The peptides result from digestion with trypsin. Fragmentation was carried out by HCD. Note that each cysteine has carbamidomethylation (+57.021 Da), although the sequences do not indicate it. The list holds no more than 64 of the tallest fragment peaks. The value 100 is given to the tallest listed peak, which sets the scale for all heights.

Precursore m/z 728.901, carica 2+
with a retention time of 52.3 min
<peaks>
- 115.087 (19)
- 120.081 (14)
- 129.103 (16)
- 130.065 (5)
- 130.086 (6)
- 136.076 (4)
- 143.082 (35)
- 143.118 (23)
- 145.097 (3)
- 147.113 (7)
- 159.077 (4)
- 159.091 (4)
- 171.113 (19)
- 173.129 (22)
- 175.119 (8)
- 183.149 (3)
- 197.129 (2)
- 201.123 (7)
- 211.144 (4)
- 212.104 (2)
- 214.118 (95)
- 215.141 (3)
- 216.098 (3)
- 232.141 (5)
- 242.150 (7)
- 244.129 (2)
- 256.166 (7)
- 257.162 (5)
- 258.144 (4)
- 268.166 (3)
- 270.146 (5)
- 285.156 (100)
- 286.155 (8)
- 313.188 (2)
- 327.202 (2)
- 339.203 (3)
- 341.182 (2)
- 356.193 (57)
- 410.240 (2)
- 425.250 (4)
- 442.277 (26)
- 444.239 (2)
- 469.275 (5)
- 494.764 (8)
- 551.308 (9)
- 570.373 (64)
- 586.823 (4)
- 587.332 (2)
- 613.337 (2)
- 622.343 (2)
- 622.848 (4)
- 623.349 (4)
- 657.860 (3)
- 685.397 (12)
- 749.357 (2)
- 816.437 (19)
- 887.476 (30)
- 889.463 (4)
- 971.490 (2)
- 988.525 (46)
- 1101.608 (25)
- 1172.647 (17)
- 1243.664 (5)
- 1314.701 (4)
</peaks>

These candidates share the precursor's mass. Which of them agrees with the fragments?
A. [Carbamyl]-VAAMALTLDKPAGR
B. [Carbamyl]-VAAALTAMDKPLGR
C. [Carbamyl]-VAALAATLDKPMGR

Answer: B
Looking at matched b and y ions, we get 12 for A, 22 for B and 16 for C.

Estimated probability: 0.99
Explained peaks: 115.087 a1 | 143.082 b1 | 143.118 int LG-CO | 171.113 int LG | 175.119 y1 | 183.149 int PL-CO | 197.129 int LT-H2O | 211.144 int PL | 214.118 b2 | 215.141 int LT | 232.141 y2 | 244.129 int DK | 256.166 int AAL | 257.162 a3 | 268.166 int PLG | 285.156 b3 | 327.202 int AAAL | 341.182 int DKP | 356.193 b4 | 425.250 y4-NH3 | 442.277 y4 | 444.239 y8^2 | 469.275 b5 | 494.764 y9^2 | 551.308 y10^2 | 570.373 y5 | 586.823 y11^2 | 613.337 b12^2 | 622.343 y12^2 | 623.349 b7-H2O | 657.860 y13^2 | 685.397 y6 | 816.437 y7 | 887.476 y8 | 971.490 y9-NH3 | 988.525 y9 | 1101.608 y10 | 1172.647 y11